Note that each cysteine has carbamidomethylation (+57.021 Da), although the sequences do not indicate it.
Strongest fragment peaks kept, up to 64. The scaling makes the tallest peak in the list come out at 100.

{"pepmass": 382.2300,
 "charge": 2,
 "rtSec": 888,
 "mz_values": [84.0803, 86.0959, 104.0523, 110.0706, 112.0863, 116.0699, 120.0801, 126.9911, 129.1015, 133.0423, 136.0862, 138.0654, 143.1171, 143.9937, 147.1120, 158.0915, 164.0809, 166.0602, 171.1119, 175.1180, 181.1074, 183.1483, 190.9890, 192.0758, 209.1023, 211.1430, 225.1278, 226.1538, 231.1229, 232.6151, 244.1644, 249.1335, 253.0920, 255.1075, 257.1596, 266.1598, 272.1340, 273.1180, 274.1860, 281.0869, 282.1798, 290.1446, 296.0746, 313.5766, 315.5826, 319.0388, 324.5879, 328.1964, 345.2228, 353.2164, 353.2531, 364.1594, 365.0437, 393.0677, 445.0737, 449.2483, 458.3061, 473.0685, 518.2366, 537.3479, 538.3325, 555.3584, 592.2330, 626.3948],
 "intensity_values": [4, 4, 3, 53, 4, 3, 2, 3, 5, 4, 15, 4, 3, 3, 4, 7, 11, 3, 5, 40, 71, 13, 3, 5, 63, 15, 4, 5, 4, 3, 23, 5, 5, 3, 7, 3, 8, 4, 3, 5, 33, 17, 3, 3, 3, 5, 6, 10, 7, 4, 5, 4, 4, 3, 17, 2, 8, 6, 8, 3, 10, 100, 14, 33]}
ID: HAPLAVR, probability 99%
Molecular formula: C34H58N12O8
Matched intensity: 66%
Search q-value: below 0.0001
Precursor neutral mass: 762.445 Da
What each peak is:
* 555.3584 = y5
* 181.1074 = a2
* 209.1023 = b2
* 110.0706 = H immonium
* 175.1180 = y1
* 282.1798 = int(APL)
* 626.3948 = y6
* 211.1430 = int(PL)
* 183.1483 = int(PL-CO)
* 538.3325 = y5-NH3
* 328.1964 = y3-NH3
* 458.3061 = y4
* 257.1596 = y2-NH3
* 158.0915 = y1-NH3
* 345.2228 = y3
* 171.1119 = int(AV)
* 112.0863 = R-NH3 immonium
* 86.0959 = L/I immonium
* 353.2164 = int(APLA)
* 274.1860 = y2
* 143.1171 = int(AV-CO)

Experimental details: The proteins were cleaved with trypsin. Instrument and fragmentation method: Orbitrap Fusion Lumos, HCD.